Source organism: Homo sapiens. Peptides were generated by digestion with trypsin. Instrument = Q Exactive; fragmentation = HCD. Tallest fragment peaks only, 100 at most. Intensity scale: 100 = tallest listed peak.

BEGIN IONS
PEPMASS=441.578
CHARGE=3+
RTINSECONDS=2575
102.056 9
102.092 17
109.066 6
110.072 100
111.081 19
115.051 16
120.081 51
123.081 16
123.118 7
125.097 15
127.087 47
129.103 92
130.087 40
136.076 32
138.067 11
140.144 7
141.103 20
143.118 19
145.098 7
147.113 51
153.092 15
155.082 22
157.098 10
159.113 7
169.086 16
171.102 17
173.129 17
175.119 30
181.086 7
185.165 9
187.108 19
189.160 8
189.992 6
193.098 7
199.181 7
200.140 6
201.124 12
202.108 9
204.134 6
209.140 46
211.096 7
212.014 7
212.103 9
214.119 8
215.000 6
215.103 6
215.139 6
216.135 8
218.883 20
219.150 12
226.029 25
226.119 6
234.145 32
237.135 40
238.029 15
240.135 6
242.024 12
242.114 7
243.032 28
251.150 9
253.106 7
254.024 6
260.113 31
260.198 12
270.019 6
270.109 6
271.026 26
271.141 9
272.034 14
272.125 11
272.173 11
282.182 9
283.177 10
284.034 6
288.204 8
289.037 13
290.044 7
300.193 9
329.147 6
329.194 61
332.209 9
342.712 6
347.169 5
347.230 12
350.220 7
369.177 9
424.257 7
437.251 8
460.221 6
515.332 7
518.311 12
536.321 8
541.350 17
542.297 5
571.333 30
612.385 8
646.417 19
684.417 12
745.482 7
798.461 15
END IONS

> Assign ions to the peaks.
y1+ +R (175.119), y2+ +P (272.173), y3+ +G (329.194), y4+ +K[+114.0429] (571.333), y5+ +L (684.417), y5++ (342.712), y6+ +N (798.461), b2+ +GP (155.082), b3+ +G (212.103), a2+ (127.087)

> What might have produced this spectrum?
GPGVDVNLK[+114.0429]GPR - confident, 99%
Another precursor seems to contribute: HVLSVLSK [z=2] - y1+ (147.113), y2+ (234.145), b2+ (237.135), y3+ (347.230), b3+ (350.220), b4+ (437.251), b5+ (536.321), y6+ (646.417), y7+ (745.482)